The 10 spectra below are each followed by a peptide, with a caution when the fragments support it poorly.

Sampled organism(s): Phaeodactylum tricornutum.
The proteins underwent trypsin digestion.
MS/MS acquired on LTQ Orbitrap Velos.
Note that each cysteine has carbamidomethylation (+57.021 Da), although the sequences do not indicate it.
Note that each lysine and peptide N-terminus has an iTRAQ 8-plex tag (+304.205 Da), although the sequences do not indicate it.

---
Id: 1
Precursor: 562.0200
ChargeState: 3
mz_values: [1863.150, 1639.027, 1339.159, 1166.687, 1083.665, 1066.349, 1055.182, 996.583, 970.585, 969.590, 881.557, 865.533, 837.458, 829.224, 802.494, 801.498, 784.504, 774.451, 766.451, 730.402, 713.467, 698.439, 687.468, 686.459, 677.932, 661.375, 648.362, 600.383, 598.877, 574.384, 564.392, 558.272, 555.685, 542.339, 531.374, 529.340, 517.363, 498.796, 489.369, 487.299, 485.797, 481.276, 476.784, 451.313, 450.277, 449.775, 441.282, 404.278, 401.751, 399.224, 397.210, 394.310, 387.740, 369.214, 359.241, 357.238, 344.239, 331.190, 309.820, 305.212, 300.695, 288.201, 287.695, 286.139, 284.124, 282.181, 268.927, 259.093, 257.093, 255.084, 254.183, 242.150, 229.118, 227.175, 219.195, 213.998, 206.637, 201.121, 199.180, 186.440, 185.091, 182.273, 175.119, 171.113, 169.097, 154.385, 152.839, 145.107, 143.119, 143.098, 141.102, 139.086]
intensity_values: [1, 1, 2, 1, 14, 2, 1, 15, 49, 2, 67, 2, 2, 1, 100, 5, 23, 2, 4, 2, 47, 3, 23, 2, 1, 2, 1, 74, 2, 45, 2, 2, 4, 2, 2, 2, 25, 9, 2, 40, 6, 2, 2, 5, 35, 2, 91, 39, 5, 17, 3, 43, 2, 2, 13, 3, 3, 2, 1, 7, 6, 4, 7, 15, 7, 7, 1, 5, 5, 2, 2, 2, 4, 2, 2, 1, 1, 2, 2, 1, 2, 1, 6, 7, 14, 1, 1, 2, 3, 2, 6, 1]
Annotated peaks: 175.119 is y1 +R, 288.201 is y2 +L, 359.241 is y3 +A, 487.299 is y4 +Q, 600.383 is y5 +L, 300.695 is y5++, 713.467 is y6 +I, 357.238 is y6++, 784.504 is y7 +A, 881.557 is y8 +P, 441.282 is y8++, 996.583 is y9 +D, 498.796 is y9++, 1166.687 is y11 +GL, 404.278 is b1 +V, 517.363 is b2 +L, 574.384 is b3 +G, 687.468 is b4 +L, 802.494 is b5 +D, 970.585 is b7 +PA, 1083.665 is b8 +I, 489.369 is a2, 555.685 is precursor-H2O+++, 141.102 is int PA-CO, 143.119 is int LG-CO, 169.097 is int PA, 171.113 is int LG, 199.180 is int IL-CO, 227.175 is int IL, 229.118 is int LD, 242.150 is int LQ, 282.181 is int PAI, 284.124 is int DPA, 286.139 is int GLD, 397.210 is int LDPA, 399.224 is int LGLD, 305.212 is intact tag
Ranked matches: {"VLGLDPAILQALR picked at isotope +1": "very high, 99%"}
Monoisotopic mass: 1682.0397 Da; Matched intensity: 80%; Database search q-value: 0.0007; From protein: Rubisco LSMT substrate-binding domain-containing protein (PHATRDRAFT_37749, B7G3N0)

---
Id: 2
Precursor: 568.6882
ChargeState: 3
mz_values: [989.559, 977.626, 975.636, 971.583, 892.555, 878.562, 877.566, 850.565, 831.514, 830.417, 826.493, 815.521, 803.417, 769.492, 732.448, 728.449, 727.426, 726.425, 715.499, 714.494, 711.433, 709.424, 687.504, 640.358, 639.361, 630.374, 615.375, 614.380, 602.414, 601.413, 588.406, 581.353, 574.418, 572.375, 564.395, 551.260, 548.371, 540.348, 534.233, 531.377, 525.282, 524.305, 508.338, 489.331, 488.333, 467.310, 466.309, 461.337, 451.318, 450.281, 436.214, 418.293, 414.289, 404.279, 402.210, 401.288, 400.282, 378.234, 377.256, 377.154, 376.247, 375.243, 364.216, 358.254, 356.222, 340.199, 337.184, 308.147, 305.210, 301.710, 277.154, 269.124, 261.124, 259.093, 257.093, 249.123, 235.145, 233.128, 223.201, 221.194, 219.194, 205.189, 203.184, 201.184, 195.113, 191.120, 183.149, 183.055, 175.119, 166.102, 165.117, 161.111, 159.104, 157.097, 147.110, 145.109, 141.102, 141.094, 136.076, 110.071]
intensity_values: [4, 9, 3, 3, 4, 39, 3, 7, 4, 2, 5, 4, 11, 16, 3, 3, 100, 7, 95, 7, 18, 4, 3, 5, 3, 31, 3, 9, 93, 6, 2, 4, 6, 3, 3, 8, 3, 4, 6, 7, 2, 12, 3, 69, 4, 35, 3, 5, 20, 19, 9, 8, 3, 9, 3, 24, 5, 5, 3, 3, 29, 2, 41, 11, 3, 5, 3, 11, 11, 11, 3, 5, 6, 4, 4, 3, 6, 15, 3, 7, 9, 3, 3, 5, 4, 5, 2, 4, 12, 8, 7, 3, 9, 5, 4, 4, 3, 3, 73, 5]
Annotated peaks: 451.318 is y1 +K, 614.380 is y2 +Y, 727.426 is y3 +P[+15.9949], 364.216 is y3++, 826.493 is y4 +V, 989.559 is y5 +Y, 376.247 is b1 +A, 489.331 is b2 +I, 602.414 is b3 +I, 715.499 is b4 +L, 878.562 is b5 +Y, 977.626 is b6 +V, 461.337 is a2, 574.418 is a3, 687.504 is a4, 850.565 is a5, 277.154 is int LY, 136.076 is Imm-Y, 305.210 is intact tag
Ranked matches: {"AIILYVP[+15.9949]YK": "moderate, 70%"}

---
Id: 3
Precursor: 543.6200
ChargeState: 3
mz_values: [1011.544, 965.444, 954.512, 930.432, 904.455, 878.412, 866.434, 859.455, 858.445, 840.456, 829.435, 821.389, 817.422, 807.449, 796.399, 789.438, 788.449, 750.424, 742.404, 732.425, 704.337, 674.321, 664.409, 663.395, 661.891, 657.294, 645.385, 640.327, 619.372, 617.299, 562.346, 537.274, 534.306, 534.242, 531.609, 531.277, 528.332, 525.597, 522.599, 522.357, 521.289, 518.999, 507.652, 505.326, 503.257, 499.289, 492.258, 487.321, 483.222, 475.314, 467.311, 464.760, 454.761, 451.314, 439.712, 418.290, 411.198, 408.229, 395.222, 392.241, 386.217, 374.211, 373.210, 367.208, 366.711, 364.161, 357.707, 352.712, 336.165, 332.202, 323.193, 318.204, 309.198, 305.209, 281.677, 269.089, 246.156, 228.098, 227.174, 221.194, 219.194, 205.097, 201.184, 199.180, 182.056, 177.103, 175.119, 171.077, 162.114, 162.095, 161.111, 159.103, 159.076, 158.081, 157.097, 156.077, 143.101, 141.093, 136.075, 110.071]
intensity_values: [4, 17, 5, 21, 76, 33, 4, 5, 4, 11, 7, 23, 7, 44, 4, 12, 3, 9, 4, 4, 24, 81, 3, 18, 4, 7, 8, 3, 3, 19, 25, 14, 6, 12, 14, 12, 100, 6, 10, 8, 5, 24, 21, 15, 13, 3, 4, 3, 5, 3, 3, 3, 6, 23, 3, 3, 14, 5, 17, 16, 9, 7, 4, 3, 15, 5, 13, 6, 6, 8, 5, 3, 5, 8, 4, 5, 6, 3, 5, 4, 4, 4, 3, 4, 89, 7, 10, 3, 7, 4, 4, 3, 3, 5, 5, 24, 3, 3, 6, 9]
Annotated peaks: 175.119 is y1 +R, 246.156 is y2 +A, 374.211 is y3 +Q, 503.257 is y4 +E, 617.299 is y5 +N, 674.321 is y6 +G, 821.389 is y7 +F, 411.198 is y7++, 878.412 is y8 +G, 439.712 is y8++, 965.444 is y9 +S, 483.222 is y9++, 392.241 is b1 +S, 505.326 is b2 +I, 562.346 is b3 +G, 663.395 is b4 +T, 750.424 is b5 +S, 807.449 is b6 +G, 954.512 is b7 +F, 1011.544 is b8 +G, 657.294 is y6-NH3, 487.321 is b2-H2O, 645.385 is b4-H2O, 732.425 is b5-H2O, 789.438 is b6-H2O, 537.274 is precursor-H2O+++
Ranked matches: {"SIGTSGFGNEQAR picked at isotope +1": "very high, 99%"}
Monoisotopic mass: 1626.8269 Da; Matched intensity: 35%; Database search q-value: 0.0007; From protein: Saccharopine dehydrogenase NADP binding domain-containing protein (PHATRDRAFT_36377, B7G165)

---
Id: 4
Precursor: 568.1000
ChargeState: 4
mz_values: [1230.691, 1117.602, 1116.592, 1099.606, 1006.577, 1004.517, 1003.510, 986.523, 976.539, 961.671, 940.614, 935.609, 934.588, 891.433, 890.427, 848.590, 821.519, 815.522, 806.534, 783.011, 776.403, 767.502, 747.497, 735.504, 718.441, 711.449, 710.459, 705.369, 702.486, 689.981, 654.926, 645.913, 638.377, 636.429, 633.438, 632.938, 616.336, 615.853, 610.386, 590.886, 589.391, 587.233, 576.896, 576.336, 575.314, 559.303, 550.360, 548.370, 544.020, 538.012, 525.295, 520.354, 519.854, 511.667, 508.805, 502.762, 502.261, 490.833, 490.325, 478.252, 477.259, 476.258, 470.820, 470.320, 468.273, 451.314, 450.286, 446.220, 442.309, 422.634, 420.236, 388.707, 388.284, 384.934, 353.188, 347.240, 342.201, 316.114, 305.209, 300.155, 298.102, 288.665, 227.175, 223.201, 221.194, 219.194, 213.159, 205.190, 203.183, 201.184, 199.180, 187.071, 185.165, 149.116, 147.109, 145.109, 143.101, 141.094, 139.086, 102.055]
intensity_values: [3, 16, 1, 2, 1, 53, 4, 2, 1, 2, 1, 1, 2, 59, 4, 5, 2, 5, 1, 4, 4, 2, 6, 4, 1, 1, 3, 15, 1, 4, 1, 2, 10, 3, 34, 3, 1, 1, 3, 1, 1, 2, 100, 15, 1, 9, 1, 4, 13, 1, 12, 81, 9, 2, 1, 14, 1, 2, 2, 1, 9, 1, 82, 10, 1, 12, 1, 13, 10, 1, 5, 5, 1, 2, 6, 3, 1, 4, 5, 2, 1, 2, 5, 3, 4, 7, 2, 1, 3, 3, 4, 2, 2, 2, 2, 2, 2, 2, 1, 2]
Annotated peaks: 451.314 is y1 +K, 442.309 is y2++ +K, 470.820 is y3++ +G, 520.354 is y4++ +V, 347.240 is y4+++, 576.896 is y5++ +L, 384.934 is y5+++, 633.438 is y6++ +I, 422.634 is y6+++, 689.981 is y7++ +L, 747.497 is y8++ +D, 783.011 is y9++ +A, 420.236 is b1 +N[+0.9840], 477.259 is b2 +G, 576.336 is b3 +V, 705.369 is b4 +E, 776.403 is b5 +A, 891.433 is b6 +D, 1004.517 is b7 +L, 1117.602 is b8 +I, 1230.691 is b9 +L, 559.303 is b3-NH3, 1099.606 is b8-H2O, 185.165 is int LV-CO, 187.071 is int AD, 199.180 is int LI-CO, 213.159 is int LV, 227.175 is int LI, 298.102 is int EAD-H2O, 300.155 is int VEA, 316.114 is int EAD, 342.201 is int DLI, 490.325 is int GK, 589.391 is int VGK, 102.055 is Imm-E, 305.209 is intact tag
Ranked matches: {"N[+0.9840]GVEADLILVGKK": "very high, 99%"}
Monoisotopic mass: 2268.3821 Da; Matched intensity: 73%; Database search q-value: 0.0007; From protein: ATP synthase gamma chain, chloroplastic (ATPC, Q41075)

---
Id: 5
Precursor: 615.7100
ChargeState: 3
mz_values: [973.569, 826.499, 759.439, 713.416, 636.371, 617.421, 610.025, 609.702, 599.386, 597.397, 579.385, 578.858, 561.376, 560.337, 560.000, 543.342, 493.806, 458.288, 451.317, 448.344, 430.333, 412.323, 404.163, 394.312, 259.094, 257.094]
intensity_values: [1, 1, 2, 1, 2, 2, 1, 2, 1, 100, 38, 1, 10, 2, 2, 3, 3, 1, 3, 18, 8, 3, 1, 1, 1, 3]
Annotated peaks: 759.439 is y7, 458.288 is b5++, 493.806 is b6++ +A, 543.342 is b7++ +V, 578.858 is b8++ +A, 636.371 is b9++ +D, 826.499 is b13-H2O++, 609.702 is precursor-NH3+++
Ranked matches: {"RNILNAVADALLTR picked at isotope +1": "moderate, 80%"}

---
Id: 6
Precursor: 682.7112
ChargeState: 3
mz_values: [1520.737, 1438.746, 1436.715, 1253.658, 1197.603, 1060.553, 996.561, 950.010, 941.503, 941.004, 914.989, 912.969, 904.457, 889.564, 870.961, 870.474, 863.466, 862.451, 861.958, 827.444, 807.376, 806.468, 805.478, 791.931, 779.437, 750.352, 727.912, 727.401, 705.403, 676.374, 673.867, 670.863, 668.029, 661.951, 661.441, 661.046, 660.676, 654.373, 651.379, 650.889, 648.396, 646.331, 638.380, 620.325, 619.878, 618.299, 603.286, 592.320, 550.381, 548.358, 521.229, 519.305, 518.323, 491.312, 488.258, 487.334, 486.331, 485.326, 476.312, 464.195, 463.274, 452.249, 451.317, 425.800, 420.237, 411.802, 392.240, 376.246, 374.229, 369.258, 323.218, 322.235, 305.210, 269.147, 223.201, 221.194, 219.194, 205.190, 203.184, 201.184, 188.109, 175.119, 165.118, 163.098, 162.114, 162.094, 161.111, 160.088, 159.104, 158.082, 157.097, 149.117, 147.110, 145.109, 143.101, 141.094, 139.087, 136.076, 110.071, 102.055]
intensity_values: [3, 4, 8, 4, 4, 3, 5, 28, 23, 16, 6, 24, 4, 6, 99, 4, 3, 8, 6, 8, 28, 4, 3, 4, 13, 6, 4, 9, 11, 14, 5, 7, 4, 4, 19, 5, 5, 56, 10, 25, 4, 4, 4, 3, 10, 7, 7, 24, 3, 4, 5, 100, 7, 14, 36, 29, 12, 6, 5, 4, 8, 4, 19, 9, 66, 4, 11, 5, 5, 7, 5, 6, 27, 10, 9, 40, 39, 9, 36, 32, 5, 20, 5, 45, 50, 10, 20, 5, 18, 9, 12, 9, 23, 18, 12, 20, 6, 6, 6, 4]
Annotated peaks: 175.119 is y1 +R, 488.258 is y5, 603.286 is y6 +D, 750.352 is y7 +F, 807.376 is y8 +G, 670.863 is y10++ +TK, 727.401 is y11++ +I, 791.931 is y12++ +E, 827.444 is y13++ +A, 392.240 is b1 +S, 463.274 is b2 +A, 592.320 is b3 +E, 705.403 is b4 +I, 806.468 is b5 +T, 619.878 is b6++ +K, 648.396 is b7++ +G, 779.437 is b9++ +FD, 863.466 is b11-NH3++, 676.374 is precursor-H2O+++, 102.055 is Imm-E, 305.210 is intact tag
Ranked matches: {"SAEITKGFDANGAR picked at isotope +1": "very high, 99%"}
Monoisotopic mass: 2044.1163 Da; Matched intensity: 18%; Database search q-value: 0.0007; From protein: Gfo/Idh/MocA-like oxidoreductase N-terminal domain-containing protein (PHATRDRAFT_49287, B7GA38)

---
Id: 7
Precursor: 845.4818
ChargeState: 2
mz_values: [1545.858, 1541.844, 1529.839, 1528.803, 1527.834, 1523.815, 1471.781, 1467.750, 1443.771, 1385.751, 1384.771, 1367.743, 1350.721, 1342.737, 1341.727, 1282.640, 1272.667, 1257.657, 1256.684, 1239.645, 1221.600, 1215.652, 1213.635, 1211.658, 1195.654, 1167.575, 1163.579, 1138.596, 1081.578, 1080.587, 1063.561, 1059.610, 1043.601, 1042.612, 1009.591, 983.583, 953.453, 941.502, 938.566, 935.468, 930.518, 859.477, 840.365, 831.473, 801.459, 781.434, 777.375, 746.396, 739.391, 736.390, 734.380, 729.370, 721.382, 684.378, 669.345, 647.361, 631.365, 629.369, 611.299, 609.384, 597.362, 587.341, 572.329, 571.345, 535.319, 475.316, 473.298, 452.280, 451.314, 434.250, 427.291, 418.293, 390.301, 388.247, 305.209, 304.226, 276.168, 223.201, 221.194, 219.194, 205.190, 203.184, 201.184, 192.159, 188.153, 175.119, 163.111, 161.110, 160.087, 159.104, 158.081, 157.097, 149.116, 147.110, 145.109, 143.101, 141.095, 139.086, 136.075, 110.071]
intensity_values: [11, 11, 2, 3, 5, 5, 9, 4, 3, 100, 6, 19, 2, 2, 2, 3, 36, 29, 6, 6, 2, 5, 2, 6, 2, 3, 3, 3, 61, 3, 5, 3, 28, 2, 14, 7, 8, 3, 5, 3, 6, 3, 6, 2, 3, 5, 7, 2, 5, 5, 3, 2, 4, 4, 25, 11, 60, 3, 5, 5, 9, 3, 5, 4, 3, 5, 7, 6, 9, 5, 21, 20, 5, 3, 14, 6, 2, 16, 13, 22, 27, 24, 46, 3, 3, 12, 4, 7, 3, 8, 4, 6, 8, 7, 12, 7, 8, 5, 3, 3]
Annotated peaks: 451.314 is y1 +K, 609.384 is y3 +GT, 746.396 is y4 +D[+21.9819], 859.477 is y5 +L, 930.518 is y6 +A, 1043.601 is y7 +I, 1215.652 is y9 +GD, 1272.667 is y10 +G, 418.293 is b1 +L, 475.316 is b2 +G, 647.361 is b4 +GD, 831.473 is b6 +IA, 1081.578 is b8 +LD[+21.9819], 1138.596 is b9 +G, 1239.645 is b10 +T, 729.370 is y4-NH3, 1063.561 is b8-H2O, 390.301 is a1, 1211.658 is a10, 305.209 is intact tag
Ranked matches: {"LGGDIALDGTK + a sodium ion in place of a proton (+21.982 Da) (site open)": "high, 90%"}
From protein: Fucoxanthin-chlorophyll a-c binding protein B, chloroplastic (FCPB, Q08585)

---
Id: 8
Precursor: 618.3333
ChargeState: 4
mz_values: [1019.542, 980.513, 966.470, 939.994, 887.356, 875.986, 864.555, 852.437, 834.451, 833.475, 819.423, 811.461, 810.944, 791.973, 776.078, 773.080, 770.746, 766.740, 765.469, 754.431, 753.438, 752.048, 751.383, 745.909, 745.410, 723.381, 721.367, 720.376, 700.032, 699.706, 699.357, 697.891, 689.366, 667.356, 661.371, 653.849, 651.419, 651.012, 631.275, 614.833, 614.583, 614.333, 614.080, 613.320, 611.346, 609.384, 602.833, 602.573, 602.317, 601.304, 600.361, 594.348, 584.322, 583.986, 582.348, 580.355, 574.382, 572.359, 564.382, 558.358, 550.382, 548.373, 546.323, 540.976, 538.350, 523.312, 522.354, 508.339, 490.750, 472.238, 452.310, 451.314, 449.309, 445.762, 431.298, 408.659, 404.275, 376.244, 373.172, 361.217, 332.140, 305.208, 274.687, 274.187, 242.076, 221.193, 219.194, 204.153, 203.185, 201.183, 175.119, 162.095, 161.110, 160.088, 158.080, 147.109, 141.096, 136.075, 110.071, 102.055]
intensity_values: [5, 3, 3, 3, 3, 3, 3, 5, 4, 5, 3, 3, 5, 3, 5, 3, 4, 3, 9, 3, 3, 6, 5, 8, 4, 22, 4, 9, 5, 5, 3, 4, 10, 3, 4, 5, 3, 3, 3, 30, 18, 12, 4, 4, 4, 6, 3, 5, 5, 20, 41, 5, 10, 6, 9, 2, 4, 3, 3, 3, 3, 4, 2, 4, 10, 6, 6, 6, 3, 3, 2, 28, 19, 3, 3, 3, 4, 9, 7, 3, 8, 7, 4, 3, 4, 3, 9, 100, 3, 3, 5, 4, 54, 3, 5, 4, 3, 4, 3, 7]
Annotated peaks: 451.314 is y1 +K, 753.438 is y4 +TSN, 445.762 is y5++ +H, 653.849 is y9++, 689.366 is y10++ +A, 745.909 is y11++ +L, 819.423 is y12++ +M[+15.9949], 875.986 is y13++ +L, 584.322 is y13+++, 404.275 is b1 +V, 720.376 is b4 +NSD, 833.475 is b5 +L, 980.513 is b6 +M[+15.9949], 614.080 is precursor-NH3++++, 110.071 is Imm-H, 614.333 is precursor-NH3++++ isotope, 614.583 is precursor-NH3++++ 2nd isotope, 614.833 is precursor-NH3++++ 3rd isotope
Ranked matches: {"VNSDLM[+15.9949]LASQ[+0.9840]TVHTSNK": "low, 55%", "VNSDLM[+15.9949]LASQTVHTSN[+0.9840]K": "very low, 10%"}

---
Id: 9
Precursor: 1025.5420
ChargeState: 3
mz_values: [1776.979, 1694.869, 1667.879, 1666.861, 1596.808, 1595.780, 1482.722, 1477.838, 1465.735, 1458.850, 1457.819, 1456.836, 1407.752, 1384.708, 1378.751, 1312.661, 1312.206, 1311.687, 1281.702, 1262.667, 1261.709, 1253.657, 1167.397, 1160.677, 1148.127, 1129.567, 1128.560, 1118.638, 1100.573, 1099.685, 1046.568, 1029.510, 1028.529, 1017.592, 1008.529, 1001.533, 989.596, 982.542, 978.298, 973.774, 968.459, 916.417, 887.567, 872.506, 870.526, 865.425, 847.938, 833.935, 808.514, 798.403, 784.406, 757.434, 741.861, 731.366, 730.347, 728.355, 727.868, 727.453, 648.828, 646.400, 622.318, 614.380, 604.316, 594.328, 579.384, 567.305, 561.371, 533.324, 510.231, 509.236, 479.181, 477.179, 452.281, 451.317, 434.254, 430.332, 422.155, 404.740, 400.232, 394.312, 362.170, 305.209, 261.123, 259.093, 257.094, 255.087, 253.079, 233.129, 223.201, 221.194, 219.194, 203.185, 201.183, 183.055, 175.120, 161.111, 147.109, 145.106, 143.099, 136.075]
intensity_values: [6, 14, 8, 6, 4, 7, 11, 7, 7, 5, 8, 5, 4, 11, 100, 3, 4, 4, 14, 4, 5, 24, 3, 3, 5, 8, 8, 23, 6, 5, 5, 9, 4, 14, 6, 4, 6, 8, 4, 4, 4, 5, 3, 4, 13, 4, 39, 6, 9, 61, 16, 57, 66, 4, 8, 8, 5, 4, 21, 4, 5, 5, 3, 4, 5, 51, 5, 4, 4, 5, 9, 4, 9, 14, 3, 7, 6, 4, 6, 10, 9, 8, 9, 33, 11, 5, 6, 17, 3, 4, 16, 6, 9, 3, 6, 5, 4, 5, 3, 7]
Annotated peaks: 175.120 is y1 +R, 400.232 is y4 +AGP, 757.434 is y7 +PFI, 870.526 is y8 +L, 1017.592 is y9 +F, 1118.638 is y10 +T, 1281.702 is y11 +Y, 1378.751 is y12 +P, 1477.838 is y13 +V, 1776.979 is y16 +GEI, 1253.657 is y22++, 452.281 is b1 +F, 567.305 is b2 +D, 648.828 is b8++, 1482.722 is b10 +GE, 741.861 is b10++, 1595.780 is b11 +I, 798.403 is b11++, 1694.869 is b12 +V, 847.938 is b12++, 1028.529 is b15++ +PYT, 233.129 is int PY-CO, 261.123 is int PY, 362.170 is int FVD, 509.236 is int PYTF, 730.347 is int PDRFVD, 136.075 is Imm-Y
Ranked matches: {"FDPDRFVDGEIVPYTFLPFIAGPR picked at isotope +2": "very high, 99%"}
Monoisotopic mass: 3071.6063 Da; Matched intensity: 58%; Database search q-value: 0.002; From protein: Cytochrome P450 (PTTT1_LOCUS9595, A0A8J9X040)

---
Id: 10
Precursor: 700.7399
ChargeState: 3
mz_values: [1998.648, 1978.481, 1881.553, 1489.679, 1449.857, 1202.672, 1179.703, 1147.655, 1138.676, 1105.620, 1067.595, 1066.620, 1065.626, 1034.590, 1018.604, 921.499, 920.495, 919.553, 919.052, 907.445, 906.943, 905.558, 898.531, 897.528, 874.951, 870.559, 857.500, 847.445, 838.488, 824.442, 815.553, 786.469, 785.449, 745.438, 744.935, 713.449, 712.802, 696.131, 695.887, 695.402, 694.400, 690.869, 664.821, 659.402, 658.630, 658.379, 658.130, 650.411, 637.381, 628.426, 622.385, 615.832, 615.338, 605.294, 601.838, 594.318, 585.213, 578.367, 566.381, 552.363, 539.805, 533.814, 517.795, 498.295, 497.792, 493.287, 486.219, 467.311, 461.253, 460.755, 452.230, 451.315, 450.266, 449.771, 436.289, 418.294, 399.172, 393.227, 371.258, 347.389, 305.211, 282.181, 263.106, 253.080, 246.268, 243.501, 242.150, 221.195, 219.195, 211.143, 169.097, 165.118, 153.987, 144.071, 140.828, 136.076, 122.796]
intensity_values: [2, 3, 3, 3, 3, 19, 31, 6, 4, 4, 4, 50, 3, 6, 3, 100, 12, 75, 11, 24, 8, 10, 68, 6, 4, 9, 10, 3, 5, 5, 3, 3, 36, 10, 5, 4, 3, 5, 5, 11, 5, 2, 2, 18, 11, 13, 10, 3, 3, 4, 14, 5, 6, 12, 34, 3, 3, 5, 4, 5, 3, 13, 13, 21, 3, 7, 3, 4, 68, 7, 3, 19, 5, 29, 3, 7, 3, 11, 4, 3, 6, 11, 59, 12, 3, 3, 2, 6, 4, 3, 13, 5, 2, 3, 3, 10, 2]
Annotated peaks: 263.106 is y2 +PM[+15.9949], 695.402 is y3 +K, 824.442 is y4 +Q[+0.9840], 921.499 is y5 +P, 461.253 is y5++, 1034.590 is y6 +L, 517.795 is y6++, 1105.620 is y7 +A, 1202.672 is y8 +P, 601.838 is y8++, 658.379 is y9++ +L, 622.385 is b3 +FGI, 785.449 is b4 +Y, 898.531 is b5 +L, 1066.620 is b7 +PA, 1179.703 is b8 +L, 919.553 is b11++ +PQ[+0.9840]K, 857.500 is y5-CH4SO, 1138.676 is y8-CH4SO, 169.097 is int PA, 211.143 is int LP, 282.181 is int LPA, 659.402 is int PQ[+0.9840]K, 136.076 is Imm-Y, 305.211 is intact tag
Ranked matches: {"FGIYLPALPQ[+0.9840]KPM[+15.9949]": "high, 95%"}
Monoisotopic mass: 2099.1950 Da; Matched intensity: 61%; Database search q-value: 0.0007; From protein: Nucleolar protein 10 (PTTT1_LOCUS1571, A0A8J9X0P8)